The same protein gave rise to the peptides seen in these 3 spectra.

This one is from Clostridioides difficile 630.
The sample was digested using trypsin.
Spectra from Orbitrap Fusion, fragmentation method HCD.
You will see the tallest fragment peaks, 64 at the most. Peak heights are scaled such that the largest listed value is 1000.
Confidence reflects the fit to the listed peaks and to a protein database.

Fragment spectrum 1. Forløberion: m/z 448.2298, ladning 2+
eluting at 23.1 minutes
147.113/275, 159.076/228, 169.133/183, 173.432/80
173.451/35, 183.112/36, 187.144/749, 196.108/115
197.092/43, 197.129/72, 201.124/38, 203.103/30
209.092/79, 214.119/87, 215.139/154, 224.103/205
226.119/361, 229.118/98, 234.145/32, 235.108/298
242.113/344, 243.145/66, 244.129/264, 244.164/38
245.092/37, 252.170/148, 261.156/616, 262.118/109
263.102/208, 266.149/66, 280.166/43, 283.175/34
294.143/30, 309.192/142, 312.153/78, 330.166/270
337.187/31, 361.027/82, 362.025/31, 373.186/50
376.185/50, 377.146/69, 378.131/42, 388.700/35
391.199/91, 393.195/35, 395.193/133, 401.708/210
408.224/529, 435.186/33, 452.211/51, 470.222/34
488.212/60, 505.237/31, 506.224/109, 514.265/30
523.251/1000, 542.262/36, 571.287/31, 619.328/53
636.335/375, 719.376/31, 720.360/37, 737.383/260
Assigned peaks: y1 +K at 147.11, y2 +N at 261.16, y3 +F at 408.22, y4 +D at 523.25, y5 +I at 636.34, y6 +T at 737.38, b2 +GT at 159.08, y2-18 at 243.15, y2-17 at 244.13, y3-17 at 391.20, y4-18 at 505.24, y4-17 at 506.22, y6-18 at 719.38, y6-17 at 720.36, b3-18 at 242.11, b5-18 at 470.22, internal-TI-28 at 187.14, internal-TI-18 at 197.13, internal-ID-28 at 201.12, internal-TT at 203.10, internal-TI at 215.14, internal-ID at 229.12, internal-DF-28 at 235.11, internal-FN at 262.12, internal-DF at 263.10, internal-TID-18 at 312.15, internal-TID at 330.17, internal-IDF at 376.19, internal-DFN at 377.15
Top hit: GTTIDFNK (99%)

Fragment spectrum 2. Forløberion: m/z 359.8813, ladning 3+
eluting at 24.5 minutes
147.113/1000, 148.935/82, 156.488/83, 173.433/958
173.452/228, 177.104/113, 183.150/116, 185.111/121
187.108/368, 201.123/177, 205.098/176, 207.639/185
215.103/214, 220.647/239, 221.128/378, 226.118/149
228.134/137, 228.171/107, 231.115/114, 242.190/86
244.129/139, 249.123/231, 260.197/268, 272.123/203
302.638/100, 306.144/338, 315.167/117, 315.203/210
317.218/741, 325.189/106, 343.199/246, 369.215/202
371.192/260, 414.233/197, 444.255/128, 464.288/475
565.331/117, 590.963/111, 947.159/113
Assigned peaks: y1 +K at 147.11, y2 +L at 260.20, y3 +G at 317.22, y4 +F at 464.29, y5 +T at 565.33, b2 +VK at 228.17, b3 +D at 343.20, b3-18 at 325.19, a3 at 315.20, internal-TFG at 306.14, internal-KDVA at 414.23
Top hit: VKDVATFGLK (99%)

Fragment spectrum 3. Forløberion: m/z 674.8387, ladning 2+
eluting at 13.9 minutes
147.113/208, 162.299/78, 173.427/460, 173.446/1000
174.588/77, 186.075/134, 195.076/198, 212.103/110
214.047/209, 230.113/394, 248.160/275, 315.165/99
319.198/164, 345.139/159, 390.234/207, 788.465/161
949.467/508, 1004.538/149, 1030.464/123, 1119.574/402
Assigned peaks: y1 +K at 147.11, y2 +T at 248.16, y3 +A at 319.20, y4 +A at 390.23, y8 at 788.47, y10 +SE at 1004.54, y11 +D at 1119.57, b2 +TQ at 230.11, b3 +D at 345.14, b10 at 1030.46, b2-18 at 212.10, internal-EGK at 315.17
Top hit: TQDSEGKNVAATK (95%)

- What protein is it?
  Precursor of the S-layer proteins (slpA, Q183M8).

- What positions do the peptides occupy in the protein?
  TQDSEGKNVAATK (154-166), VKDVATFGLK (170-179), GTTIDFNK (226-233).

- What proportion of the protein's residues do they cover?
  Residue count: 31 covered of 719 total (4%).